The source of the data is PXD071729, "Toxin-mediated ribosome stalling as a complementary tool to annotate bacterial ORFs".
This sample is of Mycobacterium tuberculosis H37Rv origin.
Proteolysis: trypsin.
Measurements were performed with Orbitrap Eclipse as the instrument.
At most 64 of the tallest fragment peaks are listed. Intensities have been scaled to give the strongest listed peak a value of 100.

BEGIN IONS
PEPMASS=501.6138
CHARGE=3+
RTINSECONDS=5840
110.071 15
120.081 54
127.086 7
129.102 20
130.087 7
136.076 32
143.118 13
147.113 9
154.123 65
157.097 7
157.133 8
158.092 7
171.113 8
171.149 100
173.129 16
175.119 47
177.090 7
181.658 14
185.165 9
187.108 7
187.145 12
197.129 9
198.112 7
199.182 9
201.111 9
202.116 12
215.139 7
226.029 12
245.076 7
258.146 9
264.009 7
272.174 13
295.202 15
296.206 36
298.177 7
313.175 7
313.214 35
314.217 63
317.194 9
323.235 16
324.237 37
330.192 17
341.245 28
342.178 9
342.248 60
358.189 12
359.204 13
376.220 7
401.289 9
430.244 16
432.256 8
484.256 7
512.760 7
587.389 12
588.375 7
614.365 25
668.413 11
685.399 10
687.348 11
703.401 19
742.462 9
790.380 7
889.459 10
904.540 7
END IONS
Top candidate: MNKAELIDVLTQK, probability 0.90
Theoretical neutral mass: 1501.8174 Da
Mass error: +1.4 ppm
Matched intensity: 9%
Bond coverage: 5 of 12
Protein match: DNA-binding protein HupB (hupB, P9WMK7)
Organism: Mycobacterium tuberculosis
Neutral mass: 1501.820 Da
Order not shown by the fragments: M1-L6, V9-L10, T11-Q12
Peak assignments: 129.10 y1-H2O | 130.09 y1-NH3 | 147.11 y1 | 258.15 y2-NH3 | 376.22 y3 | 588.38 y5 | 685.40 y6-H2O | 687.35 b6 | 703.40 y6